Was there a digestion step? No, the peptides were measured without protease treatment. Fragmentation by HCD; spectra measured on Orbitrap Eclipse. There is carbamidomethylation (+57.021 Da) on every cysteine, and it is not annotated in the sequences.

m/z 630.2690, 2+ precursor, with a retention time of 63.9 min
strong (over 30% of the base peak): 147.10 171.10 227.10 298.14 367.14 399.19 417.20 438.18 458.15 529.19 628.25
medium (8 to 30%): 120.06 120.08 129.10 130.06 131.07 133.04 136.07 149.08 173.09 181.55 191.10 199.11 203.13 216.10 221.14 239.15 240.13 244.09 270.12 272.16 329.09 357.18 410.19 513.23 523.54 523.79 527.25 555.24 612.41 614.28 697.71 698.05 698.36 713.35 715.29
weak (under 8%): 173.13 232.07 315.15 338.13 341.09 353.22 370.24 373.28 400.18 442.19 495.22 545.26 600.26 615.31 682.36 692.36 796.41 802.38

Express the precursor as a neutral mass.
It is 1258.523 Da, since (m/z − 1.00728) × 2 gives that value.

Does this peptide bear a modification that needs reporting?
Yes, record cyclisation to pyroglutamate on the N-terminus.

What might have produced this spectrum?
[Gln->pyro-Glu]-QWCAVSQPEAT [very high]

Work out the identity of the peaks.
120.06 = y1, 133.04 = immonium C(cam), 173.09 = y2-H2O, 191.10 = y2, 270.12 = a2, 399.19 = y4-H2O, 417.20 = y4, 442.19 = int. SQPE, 458.15 = b3, 527.25 = y5-H2O, 529.19 = b4, 545.26 = y5, 600.26 = a5, 614.28 = y6-H2O, 628.25 = b5, 713.35 = y7-H2O, 715.29 = b6, 802.38 = y8

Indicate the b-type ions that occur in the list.
b3, b4, b5 and b6.

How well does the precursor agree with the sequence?
By calculation the m/z is 630.2717, which means an error of -4.3 ppm.

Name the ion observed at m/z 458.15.
Ion b3 is the peak at m/z 458.15: the first 3 residues (QWC), charge 1+.